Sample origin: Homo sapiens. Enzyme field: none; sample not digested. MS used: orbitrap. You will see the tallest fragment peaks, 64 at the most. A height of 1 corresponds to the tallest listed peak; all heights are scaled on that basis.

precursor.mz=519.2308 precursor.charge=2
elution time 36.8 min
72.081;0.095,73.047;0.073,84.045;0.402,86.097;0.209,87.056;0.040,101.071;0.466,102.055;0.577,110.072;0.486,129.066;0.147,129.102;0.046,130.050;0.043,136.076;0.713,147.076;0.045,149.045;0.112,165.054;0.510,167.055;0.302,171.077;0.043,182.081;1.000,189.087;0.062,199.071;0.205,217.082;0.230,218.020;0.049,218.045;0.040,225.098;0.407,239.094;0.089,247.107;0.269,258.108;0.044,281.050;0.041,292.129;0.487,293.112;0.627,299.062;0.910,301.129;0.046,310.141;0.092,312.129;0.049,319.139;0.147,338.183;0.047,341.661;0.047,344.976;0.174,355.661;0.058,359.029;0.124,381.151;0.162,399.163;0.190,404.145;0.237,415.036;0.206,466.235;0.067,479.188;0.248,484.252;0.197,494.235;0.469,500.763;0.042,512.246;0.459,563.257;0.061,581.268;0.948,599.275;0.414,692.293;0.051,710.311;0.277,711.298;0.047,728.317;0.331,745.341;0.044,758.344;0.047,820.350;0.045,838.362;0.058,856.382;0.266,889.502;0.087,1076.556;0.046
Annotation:
ion	m/z
y1	182.081
b6-H2O	581.268
immonium Y	136.076
y2-NH3	293.112
immonium E	102.055
y2-H2O	292.129
immonium H	110.072
b5-H2O	494.235
immonium Q	101.071
b5	512.246
b6	599.275
b2	225.098
immonium E-H2O	84.045
b7	728.317
b7-H2O	710.311
b8	856.382
int. SE	217.082
immonium L/I	86.097
int. SE-H2O	199.071
a5	484.252
b4	399.163
b4-H2O	381.151
y2	310.141
int. SE-CO	189.087
b7-H2O(2+)	355.661
b8-H2O	838.362
b3	312.129
int. EQ	258.108
Shortlist:
* HSSSLSEQY: confident
Modifications: none
Formula: C43H64N12O18
Matched intensity: 68%
Backbone bonds with an ion: 7 of 8
Protein match: Cdc42 effector protein 3 (CDC42EP3, Q9UKI2)
Location: 188-196
Neutral mass: 1036.447 Da